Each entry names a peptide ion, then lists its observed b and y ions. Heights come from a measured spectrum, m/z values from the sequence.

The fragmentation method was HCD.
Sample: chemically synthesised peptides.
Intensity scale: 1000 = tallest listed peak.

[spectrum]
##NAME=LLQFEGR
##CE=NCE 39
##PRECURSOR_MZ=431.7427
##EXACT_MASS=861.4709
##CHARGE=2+
Ion m/z	Intensity	Annotation
232.140	1000	y2
636.310	750	y5
508.251	740	y4
361.183	350	y3
175.119	330	y1
749.394	260	y6
227.175	110	b2
355.234	10	b3

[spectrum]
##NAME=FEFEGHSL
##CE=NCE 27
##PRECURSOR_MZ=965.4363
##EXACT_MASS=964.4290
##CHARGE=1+
Ion m/z	Intensity	Annotation
747.310	1000	b6
834.342	760	b7
356.193	540	y3
413.214	500	y4
689.325	430	y6
542.257	220	y5
277.118	190	b2
610.251	90	b5
818.368	70	y7
424.187	40	b3

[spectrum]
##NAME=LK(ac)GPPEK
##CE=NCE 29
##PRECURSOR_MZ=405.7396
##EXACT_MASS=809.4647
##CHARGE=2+
Ion m/z	Intensity	Annotation
527.282	1000	y5
697.388	480	y6
470.261	220	y4
284.197	180	b2
373.208	140	y3
147.113	110	y1
349.198	100	y6++
341.218	50	b3
438.271	30	b4
276.155	20	y2
664.366	20	b6
535.324	10	b5

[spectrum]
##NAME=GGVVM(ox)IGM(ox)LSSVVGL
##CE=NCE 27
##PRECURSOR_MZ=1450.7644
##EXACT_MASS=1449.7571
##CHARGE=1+
Ion m/z	Intensity	Annotation
1262.648	1000	b13
890.447	750	b9
1163.580	710	b12
977.479	530	b10
777.363	390	b8
1064.511	290	b11
573.307	270	b6
878.465	220	y9
1319.670	180	b14
460.222	150	b5
630.328	140	b7
991.549	100	y10
1138.585	100	y11
821.444	70	y8
1237.653	70	y12
313.187	30	b4
674.408	30	y7
214.119	20	b3
561.324	20	y6

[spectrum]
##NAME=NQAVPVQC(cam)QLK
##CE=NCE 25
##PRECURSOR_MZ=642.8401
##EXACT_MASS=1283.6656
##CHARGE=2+
Ion m/z	Intensity	Annotation
872.466	1000	y7
314.146	460	b3
243.109	310	b2
1042.571	190	y9
413.214	180	b4
971.534	140	y8
436.737	40	y7++
676.345	30	y5
548.286	20	y4

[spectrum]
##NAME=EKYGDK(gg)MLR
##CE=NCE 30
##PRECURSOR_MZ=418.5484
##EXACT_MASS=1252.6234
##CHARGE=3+
Ion m/z	Intensity	Annotation
419.243	1000	y3
288.203	720	y2
175.119	410	y1
776.408	140	y5
388.708	110	y5++
833.430	110	y6
593.257	70	b5
661.381	60	y4
498.750	50	y7++
421.208	40	b3
562.798	40	y8++
210.125	30	y3++
331.194	30	y4++
417.219	30	y6++
258.145	20	b2
478.230	20	b4
996.493	20	y7
835.394	10	b6

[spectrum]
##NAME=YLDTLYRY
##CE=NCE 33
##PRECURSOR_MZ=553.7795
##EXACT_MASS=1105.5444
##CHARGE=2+
Ion m/z	Intensity	Annotation
830.404	1000	y6
715.377	330	y5
614.330	300	y4
943.488	200	y7
501.246	140	y3
277.155	110	b2
338.182	100	y2
182.081	70	y1
392.182	50	b3
925.478	50	b7
493.229	20	b4

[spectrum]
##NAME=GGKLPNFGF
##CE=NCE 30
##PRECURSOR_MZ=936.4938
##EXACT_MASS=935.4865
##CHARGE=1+
Ion m/z	Intensity	Annotation
581.272	1000	y5
356.229	300	b4
694.356	120	y6
714.393	120	b7
243.145	110	b3
370.176	70	y3
453.282	60	b5
484.219	40	y4
567.325	40	b6
166.086	30	y1
223.108	30	y2
771.415	30	b8

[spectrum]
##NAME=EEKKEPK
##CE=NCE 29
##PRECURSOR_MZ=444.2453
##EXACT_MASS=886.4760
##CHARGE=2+
Ion m/z	Intensity	Annotation
629.398	1000	y5
147.113	510	y1
259.092	460	b2
315.203	320	y5++
371.193	160	b6++
758.441	100	y6
258.145	10	b4++

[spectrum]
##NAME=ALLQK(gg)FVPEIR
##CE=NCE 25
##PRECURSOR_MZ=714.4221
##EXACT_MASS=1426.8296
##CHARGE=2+
Ion m/z	Intensity	Annotation
514.298	1000	y4
914.546	560	b7
622.362	490	y9++
760.435	380	y6
1002.573	260	y7
613.367	220	y5
565.819	210	y8++
668.409	160	b5
1130.632	130	y8
288.203	120	y2
815.477	110	b6
185.128	80	b2
298.213	80	b3
175.119	70	y1
426.271	70	b4
1253.725	60	b10
1140.641	50	b9
1243.716	50	y9
501.790	40	y7++
678.904	40	y10++
417.246	30	y3
1011.599	10	b8

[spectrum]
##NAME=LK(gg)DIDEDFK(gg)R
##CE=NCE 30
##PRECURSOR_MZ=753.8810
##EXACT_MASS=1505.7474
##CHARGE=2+
Ion m/z	Intensity	Annotation
1151.533	1000	y8
923.422	430	y6
697.339	340	y9++
1036.506	320	y7
808.395	240	y5
471.256	200	b3
175.119	120	y1
356.229	120	b2
679.352	120	y4
564.325	110	y3
584.340	50	b4
699.367	40	b5
417.257	30	y2
1393.671	30	y9

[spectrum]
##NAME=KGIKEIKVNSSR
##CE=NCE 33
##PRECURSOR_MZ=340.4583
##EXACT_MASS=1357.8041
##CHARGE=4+
Ion m/z	Intensity	Annotation
463.226	1000	y4
562.294	944	y5
349.183	889	y3
175.119	778	y1
345.698	527	y6++
262.151	444	y2
690.389	333	y6
530.809	250	y9++
299.208	194	b3
402.240	194	y7++
410.910	194	y11+++
354.208	139	y9+++
466.762	111	y8++
186.124	83	b2
803.473	83	y7
669.429	56	b6
932.516	56	y8